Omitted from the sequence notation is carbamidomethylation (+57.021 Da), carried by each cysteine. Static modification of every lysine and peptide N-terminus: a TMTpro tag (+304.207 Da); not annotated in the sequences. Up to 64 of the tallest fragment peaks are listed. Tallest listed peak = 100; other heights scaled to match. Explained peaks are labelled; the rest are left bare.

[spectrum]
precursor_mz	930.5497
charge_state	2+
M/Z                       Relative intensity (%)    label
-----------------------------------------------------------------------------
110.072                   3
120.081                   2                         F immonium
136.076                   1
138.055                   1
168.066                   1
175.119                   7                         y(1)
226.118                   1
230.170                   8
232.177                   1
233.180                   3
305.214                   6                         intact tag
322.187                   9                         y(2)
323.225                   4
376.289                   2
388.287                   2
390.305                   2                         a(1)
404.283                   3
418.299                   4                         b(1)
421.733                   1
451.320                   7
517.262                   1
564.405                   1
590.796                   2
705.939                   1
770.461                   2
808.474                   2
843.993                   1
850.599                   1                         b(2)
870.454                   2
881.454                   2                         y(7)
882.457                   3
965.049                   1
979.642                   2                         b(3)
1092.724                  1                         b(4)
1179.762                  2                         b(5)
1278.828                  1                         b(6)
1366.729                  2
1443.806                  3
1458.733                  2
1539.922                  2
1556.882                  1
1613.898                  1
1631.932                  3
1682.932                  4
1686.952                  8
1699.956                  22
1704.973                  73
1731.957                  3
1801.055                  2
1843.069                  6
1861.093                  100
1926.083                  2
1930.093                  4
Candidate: LKELSVMEFR
Estimated confidence: probable, 90%
Modified residues: only the fixed ones
Formula: C72[13C]14H144N16[15N]4O22S
Theoretical neutral mass: 1859.0836 Da
Precursor mass error: +0.7 ppm
From protein: Titin (TTN, A0A9F5I8Y1)
Protein positions: 26817-26826
Taxon: Python bivittatus
Residues whose order the peaks leave open: M7-E8

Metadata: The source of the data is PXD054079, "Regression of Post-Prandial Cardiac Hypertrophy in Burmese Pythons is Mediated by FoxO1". In terms of species, the sample is from Python bivittatus. Protein digestion was performed with trypsin. Data acquired on Q Exactive HF-X. Peaks come from MaxQuant's processed lists, in which most multiply charged fragments are given as 1+.